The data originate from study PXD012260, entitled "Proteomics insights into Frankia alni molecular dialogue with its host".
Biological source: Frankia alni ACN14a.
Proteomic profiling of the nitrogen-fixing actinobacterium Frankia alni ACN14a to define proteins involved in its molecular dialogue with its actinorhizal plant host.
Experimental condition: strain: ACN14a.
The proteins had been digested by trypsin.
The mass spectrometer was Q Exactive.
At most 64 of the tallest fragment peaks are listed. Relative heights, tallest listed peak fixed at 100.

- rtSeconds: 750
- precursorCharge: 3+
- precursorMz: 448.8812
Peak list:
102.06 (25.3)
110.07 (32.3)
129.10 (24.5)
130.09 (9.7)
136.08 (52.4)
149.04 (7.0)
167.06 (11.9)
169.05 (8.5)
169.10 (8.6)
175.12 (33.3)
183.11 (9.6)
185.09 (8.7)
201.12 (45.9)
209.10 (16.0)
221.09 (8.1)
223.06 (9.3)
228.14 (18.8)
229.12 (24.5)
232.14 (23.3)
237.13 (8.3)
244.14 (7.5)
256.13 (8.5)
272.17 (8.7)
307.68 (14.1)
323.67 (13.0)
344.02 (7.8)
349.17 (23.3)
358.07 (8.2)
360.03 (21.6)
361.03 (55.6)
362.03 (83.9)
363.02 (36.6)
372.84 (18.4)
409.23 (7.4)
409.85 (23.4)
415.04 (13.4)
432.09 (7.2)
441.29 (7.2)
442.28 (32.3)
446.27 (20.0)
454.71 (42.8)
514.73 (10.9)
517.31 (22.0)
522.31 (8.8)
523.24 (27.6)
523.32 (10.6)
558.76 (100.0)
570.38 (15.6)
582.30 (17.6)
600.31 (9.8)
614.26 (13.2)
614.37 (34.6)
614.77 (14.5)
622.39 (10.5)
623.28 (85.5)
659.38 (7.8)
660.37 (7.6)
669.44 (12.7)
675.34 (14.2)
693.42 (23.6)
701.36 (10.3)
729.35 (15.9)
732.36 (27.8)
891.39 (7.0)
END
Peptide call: VEAHFDREEGR (prob. 0.99)
Modified residues: none
Calculated monoisotopic mass: 1343.6218 Da
Precursor mass error: -0.0 ppm
Intensity explained: 39%
Bonds covered: 7 of 10
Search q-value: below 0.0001
From protein: Acyl-coenzyme A thioesterase THEM4 (FRAAL4782, Q0RGG4)
Residues: 149-159
Neutral mass: 1343.622 Da
Fragment assignments: 102.06: immonium E; 110.07: immonium H; 175.12: y1+; 201.12: a2+; 229.12: b2+; 232.14: y2+; 323.67: y5++; 349.17: y8+++; 372.84: y9+++; 454.71: y7++; 514.73: y8-NH3++; 523.24: y8++; 558.76: y9++; 614.77: y10-NH3++; 623.28: y10++; 891.39: y7-NH3+